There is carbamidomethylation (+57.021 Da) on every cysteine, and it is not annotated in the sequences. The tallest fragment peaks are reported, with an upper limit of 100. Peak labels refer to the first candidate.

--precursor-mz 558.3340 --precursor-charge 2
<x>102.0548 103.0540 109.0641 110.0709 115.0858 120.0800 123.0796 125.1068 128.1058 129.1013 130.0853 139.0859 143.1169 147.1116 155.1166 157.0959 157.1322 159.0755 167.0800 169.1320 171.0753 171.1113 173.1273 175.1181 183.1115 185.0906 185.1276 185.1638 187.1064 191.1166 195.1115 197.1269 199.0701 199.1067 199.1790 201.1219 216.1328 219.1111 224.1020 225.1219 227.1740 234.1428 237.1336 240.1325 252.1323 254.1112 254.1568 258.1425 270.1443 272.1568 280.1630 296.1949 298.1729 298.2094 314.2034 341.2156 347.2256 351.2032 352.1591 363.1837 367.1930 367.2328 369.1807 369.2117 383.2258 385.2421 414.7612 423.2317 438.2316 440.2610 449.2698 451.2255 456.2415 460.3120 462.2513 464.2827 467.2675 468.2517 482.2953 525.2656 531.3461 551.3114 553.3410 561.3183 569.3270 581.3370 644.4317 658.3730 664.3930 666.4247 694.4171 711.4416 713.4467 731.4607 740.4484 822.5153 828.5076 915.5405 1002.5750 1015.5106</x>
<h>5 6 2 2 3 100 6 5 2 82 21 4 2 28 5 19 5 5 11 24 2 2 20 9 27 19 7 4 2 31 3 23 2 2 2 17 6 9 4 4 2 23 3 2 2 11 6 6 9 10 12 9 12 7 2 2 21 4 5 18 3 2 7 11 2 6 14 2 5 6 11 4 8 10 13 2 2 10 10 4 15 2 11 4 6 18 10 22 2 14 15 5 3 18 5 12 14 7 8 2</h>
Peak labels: {"y1 +K": 147.1116, "y2 +S": 234.1428, "y3 +L": 347.2256, "y4 +I": 460.3120, "y5 +A": 531.3461, "y6 +L": 644.4317, "y7 +S": 731.4607, "y8 +P": 828.5076, "y8²⁺": 414.7612, "y9 +S": 915.5405, "y10 +S": 1002.5750, "b2 +LS": 201.1219, "y1-H2O": 129.1013, "y1-NH3": 130.0853, "y2-H2O": 216.1328, "y6-NH3²⁺": 314.2034, "y7-H2O": 713.4467, "y9-H2O²⁺": 449.2698, "b2-H2O": 183.1115, "b3-H2O": 270.1443, "b4-H2O": 367.1930, "a2": 173.1273, "internal SLA": 272.1568, "internal PSL-H2O": 280.1630, "internal PSL": 298.1729, "internal LAI": 298.2094, "internal PSLA": 369.2117, "internal SLAI": 385.2421, "internal PSLAI": 482.2953}
Possible peptides:
#1 LSSPSLAILSK - very high
Molecular formula: C50H90N12O16 | Monoisotopic mass: 1114.6598 Da | Error: -5.7 ppm | Explained intensity: 43% | Backbone bonds with an ion: 10 of 10 | Species: Streptomyces coelicolor

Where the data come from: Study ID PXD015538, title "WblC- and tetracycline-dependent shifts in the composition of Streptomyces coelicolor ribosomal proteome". Source organism: Streptomyces coelicolor A3(2). YEME cultures treated with 0.25 µg/ml tetracycline for 2 h; 70S ribosomes purified by sucrose gradient, urea denatured, reduced, alkylated, trypsin digested, C18 cleaned; nanoLC C18 100 min gradient, Q Exactive HCD, label-free quantification in MaxQuant. Experimental condition: strain: A3(2); material: 70S ribosome fraction; genotype: wblC deletion mutant; treatment: tetracycline; dose: 0.25 µg/ml; time: 2 h. Proteins were subjected to digestion with trypsin. Precursors were fragmented using HCD; instrument: Q Exactive.